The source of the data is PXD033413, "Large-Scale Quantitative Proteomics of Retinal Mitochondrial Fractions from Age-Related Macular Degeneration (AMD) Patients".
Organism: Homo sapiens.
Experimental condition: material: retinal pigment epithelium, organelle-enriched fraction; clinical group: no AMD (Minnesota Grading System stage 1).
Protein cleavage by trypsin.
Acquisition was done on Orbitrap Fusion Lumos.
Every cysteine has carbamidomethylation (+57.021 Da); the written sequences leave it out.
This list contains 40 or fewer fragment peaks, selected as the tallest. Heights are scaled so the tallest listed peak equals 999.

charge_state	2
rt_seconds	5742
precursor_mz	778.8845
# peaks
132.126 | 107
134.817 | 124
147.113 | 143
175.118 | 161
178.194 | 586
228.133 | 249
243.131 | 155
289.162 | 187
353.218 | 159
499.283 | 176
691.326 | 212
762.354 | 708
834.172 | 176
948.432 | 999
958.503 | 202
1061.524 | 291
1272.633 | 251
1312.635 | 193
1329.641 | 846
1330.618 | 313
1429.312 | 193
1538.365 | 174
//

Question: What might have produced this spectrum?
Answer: VQGPNLWACLENR [secure, 99%]

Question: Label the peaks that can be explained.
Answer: {"948.43": "y7", "1329.64": "y11", "762.35": "y6", "1061.52": "y8", "1272.63": "y10", "228.13": "b2", "691.33": "y5", "1312.64": "y11-NH3", "289.16": "y2", "175.12": "y1"}

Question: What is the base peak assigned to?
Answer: The m/z 948.432 peak is y7, meaning the last 7 residues (WACLENR), charge 1+.

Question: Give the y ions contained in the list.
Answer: y1, y2, y5, y6, y7, y8, y10 and y11.

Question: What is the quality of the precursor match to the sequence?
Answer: That is an error of -1.3 ppm, since the calculated m/z is 778.8855.